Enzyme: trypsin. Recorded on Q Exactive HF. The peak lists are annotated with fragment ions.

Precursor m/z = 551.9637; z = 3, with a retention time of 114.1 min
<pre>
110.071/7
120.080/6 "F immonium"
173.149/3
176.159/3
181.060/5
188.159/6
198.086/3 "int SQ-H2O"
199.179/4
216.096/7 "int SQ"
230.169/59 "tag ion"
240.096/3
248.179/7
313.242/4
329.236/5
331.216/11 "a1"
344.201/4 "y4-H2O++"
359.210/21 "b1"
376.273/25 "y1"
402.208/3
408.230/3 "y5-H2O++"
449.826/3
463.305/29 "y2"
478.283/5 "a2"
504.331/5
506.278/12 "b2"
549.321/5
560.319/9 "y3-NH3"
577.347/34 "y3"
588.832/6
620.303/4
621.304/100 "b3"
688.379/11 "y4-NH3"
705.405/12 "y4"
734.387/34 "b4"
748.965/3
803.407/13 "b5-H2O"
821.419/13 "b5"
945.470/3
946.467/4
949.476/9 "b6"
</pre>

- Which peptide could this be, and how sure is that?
  (+229.16)-EFDISQQNSK(+229.16)
Estimated confidence: 0.99

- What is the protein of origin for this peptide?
  Myosin-6 (Myh6, Q02566, Mus musculus), residues 1086 to 1095; the same sequence is also encoded elsewhere (other genes: 2).